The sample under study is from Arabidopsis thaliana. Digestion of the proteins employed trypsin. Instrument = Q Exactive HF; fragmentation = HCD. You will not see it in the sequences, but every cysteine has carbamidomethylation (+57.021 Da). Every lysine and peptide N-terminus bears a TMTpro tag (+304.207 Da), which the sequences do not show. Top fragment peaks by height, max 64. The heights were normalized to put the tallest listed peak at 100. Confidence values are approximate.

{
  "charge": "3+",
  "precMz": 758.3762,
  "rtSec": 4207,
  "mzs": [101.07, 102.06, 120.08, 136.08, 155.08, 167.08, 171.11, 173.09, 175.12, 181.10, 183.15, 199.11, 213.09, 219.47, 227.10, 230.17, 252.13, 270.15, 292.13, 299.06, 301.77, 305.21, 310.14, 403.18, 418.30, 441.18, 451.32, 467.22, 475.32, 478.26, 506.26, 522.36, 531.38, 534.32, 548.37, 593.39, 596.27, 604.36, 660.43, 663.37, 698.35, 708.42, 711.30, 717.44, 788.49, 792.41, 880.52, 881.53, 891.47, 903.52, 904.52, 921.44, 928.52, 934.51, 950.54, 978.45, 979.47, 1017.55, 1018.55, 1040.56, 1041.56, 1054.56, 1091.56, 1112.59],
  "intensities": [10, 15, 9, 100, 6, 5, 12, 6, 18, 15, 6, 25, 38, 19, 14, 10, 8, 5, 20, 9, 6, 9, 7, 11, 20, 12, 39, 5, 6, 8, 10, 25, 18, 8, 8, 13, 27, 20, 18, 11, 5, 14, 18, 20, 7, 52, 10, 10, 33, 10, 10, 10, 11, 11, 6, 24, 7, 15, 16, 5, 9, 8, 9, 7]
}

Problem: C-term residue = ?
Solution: Residue: arginine (R).

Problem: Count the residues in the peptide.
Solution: Peptide length = 17 residues.

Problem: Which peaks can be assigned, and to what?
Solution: 175.12 = y1+ +R, 467.22 = y3+ +YE, 596.27 = y4+ +E, 711.30 = y5+ +N[Deamidated], 978.45 = y8+ +GPL, 534.32 = b3+ +TGA, 663.37 = b4+ +E, 792.41 = b5+ +E, 891.47 = b6+ +V, 101.07 = Q immonium, 102.06 = E immonium, 136.08 = Y immonium, 305.21 = tag ion

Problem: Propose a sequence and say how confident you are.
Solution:
- TGAEEVYQLGPLN[Deamidated]EYER: 99%

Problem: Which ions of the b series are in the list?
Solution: b3, b4, b5 and b6.